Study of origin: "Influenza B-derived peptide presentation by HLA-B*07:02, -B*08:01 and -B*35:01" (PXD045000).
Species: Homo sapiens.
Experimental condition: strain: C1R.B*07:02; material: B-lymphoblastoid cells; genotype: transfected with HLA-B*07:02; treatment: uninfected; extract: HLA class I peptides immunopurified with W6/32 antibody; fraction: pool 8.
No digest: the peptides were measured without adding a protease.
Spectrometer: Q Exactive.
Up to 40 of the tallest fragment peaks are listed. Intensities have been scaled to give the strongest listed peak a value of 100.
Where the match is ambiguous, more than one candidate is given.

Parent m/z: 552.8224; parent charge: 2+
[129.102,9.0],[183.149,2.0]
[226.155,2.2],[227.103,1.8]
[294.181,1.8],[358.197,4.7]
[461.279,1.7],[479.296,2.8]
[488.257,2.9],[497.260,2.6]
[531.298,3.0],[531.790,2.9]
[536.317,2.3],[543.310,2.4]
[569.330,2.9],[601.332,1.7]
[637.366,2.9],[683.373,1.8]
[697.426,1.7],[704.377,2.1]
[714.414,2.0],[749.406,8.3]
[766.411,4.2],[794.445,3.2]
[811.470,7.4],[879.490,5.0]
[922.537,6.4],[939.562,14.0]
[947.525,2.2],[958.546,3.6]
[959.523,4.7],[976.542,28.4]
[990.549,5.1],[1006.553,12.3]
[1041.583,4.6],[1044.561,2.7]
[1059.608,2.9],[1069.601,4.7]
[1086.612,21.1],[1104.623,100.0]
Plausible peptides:
1. KPIETKNKF (99%)
Elemental formula: C51H85N13O14; Calculated monoisotopic mass: 1103.6339 Da; Explained intensity: 32%; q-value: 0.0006; Stretches of unproven order: none
Interpreted peaks: {"226.155": "b2", "294.181": "y2", "461.279": "b8-H2O^2+", "536.317": "y4", "569.330": "b5", "637.366": "y5", "683.373": "int. PIETKN", "697.426": "b6", "766.411": "y6", "794.445": "b7-NH3", "811.470": "b7", "879.490": "y7", "922.537": "b8-NH3", "939.562": "b8", "958.546": "y8-H2O", "959.523": "y8-NH3", "976.542": "y8"}